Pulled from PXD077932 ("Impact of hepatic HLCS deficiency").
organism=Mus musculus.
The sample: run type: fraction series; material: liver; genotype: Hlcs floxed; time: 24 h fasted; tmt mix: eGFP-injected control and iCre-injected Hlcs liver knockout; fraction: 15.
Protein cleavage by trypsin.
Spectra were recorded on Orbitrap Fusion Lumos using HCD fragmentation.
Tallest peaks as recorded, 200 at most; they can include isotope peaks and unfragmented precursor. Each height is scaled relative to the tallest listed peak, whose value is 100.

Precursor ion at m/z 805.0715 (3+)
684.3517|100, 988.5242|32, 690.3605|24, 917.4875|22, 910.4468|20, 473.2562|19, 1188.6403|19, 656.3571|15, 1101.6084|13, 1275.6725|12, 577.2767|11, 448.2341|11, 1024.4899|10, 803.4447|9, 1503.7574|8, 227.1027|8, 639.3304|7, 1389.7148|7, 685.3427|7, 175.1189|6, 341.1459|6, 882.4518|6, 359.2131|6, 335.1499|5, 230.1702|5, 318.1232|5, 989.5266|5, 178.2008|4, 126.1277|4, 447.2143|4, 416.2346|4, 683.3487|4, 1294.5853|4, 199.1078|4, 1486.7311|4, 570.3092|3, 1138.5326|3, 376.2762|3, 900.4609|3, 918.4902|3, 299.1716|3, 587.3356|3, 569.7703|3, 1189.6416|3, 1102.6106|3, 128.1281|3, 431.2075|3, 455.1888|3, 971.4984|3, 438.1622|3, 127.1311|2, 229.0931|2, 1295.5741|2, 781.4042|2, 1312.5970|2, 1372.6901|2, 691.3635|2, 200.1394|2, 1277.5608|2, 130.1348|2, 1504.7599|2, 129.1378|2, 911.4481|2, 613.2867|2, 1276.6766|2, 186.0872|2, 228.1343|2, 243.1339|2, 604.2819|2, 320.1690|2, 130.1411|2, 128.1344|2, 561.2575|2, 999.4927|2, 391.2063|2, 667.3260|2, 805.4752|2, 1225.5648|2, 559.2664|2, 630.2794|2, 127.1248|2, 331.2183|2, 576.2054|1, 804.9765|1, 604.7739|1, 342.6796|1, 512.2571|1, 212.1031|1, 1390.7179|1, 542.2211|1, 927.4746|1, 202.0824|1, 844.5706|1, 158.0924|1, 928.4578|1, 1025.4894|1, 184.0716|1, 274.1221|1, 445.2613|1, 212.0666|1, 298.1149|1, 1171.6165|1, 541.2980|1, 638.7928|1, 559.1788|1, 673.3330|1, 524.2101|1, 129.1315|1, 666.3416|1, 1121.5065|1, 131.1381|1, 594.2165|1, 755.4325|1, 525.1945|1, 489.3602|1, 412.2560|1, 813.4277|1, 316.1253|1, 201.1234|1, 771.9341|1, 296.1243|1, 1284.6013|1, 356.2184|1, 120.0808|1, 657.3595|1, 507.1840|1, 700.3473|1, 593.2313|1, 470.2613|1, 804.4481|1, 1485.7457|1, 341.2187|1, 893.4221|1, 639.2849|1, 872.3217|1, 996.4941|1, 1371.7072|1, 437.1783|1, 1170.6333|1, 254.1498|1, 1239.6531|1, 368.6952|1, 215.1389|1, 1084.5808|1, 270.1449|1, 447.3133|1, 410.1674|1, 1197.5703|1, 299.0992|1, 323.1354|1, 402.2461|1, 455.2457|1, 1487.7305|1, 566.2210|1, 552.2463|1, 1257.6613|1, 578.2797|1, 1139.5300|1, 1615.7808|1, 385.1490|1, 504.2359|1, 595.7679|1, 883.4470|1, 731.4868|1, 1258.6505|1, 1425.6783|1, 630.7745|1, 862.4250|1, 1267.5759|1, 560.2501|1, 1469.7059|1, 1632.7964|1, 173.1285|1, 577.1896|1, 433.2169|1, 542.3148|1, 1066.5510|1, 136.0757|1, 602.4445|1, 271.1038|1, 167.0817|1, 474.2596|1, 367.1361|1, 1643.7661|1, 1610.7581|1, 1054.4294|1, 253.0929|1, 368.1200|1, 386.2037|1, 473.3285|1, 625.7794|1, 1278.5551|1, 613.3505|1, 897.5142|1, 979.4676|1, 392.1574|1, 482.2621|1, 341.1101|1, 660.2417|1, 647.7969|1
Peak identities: 175.1189 y(1) +R, 335.1499 y(2) +C[Carbamidomethyl], 448.2341 y(3) +L, 577.2767 y(4) +E, 690.3605 y(5) +L, 803.4447 y(6) +I, 917.4875 y(7) +N, 988.5242 y(8) +A, 1101.6084 y(9) +L, 1188.6403 y(10) +S, 1275.6725 y(11) +S, 1389.7148 y(12) +N, 1503.7574 y(13) +N, 1632.7964 y(14) +E, 999.4927 y(18)^2, 359.2131 b(1) +[TMT6plex]-E, 416.2346 b(2) +G, 473.2562 b(3) +G, 570.3092 b(4) +P, 684.3517 b(5) +N, 781.4042 b(6) +P, 910.4468 b(7) +E, 1024.4899 b(8) +N, 1138.5326 b(9) +N, 1225.5648 b(10) +S, 1312.5970 b(11) +S, 1425.6783 b(12) +L, 1610.7581 b(14) +AN, 158.0924 y(1)-17, 318.1232 y(2)-17, 431.2075 y(3)-17, 559.2664 y(4)-18, 560.2501 y(4)-17, 673.3330 y(5)-17, 900.4609 y(7)-17, 971.4984 y(8)-17, 1084.5808 y(9)-17, 1170.6333 y(10)-18, 1171.6165 y(10)-17, 1257.6613 y(11)-18, 1371.7072 y(12)-18, 1372.6901 y(12)-17, 1485.7457 y(13)-18, 1486.7311 y(13)-17, 1615.7808 y(14)-17, 455.2457 b(3)-18, 666.3416 b(5)-18, 667.3260 b(5)-17, 893.4221 b(7)-17, 1121.5065 b(9)-17, 1294.5853 b(11)-18, 331.2183 a(1), 445.2613 a(3), 542.3148 a(4), 656.3571 a(5), 882.4518 a(7), 996.4941 a(8), 1197.5703 a(10), 1284.6013 a(11), 173.1285 internal SL-28, 184.0716 internal NS-18, 186.0872 internal AN, 199.1078 internal PE-28, 200.1394 internal NI-28, 201.1234 internal SL, 202.0824 internal NS, 212.1031 internal PN, 215.1389 internal LE-28, 227.1027 internal PE, 228.1343 internal NI, 229.0931 internal NN, 243.1339 internal LE, 274.1221 internal LC[Carbamidomethyl], 298.1149 internal NNS-18, 299.1716 internal LAN, 316.1253 internal NNS, 323.1354 internal NPE-18, 341.1459 internal NPE, 341.2187 internal NIL, 356.2184 internal ILE, 386.2037 internal SLAN, 412.2560 internal LANI, 455.1888 internal NPEN, 470.2613 internal NILE, 542.2211 internal PENNS, 230.1702 intact tag, 126.1277 tag reporter, 127.1248 tag reporter, 127.1311 tag reporter, 128.1281 tag reporter, 128.1344 tag reporter, 129.1315 tag reporter, 129.1378 tag reporter, 130.1348 tag reporter, 130.1411 tag reporter, 131.1381 tag reporter, 474.2596 b(3) iso1, 578.2797 y(4) iso1, 657.3595 a(5) iso1, 691.3635 y(5) iso1, 804.4481 y(6) iso1, 911.4481 b(7) iso1, 918.4902 y(7) iso1, 989.5266 y(8) iso1, 1025.4894 b(8) iso1, 1102.6106 y(9) iso1, 1139.5300 b(9) iso1, 1189.6416 y(10) iso1, 1276.6766 y(11) iso1, 1390.7179 y(12) iso1, 1487.7305 y(13)-17 iso1, 1504.7599 y(13) iso1
Rank 1: [TMT6plex]-EGGPNPENNSSLANILELC[Carbamidomethyl]R [99%]
Formula: C97[13C]4H166N29[15N]O36S
Theoretical neutral mass: 2412.1906 Da
Precursor mass error: +0.8 ppm
Backbone bonds with an ion: 19 of 19
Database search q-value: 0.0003
Source protein: Translational activator of cytochrome c oxidase 1 (Taco1, Q8K0Z7)
Residues: 91-110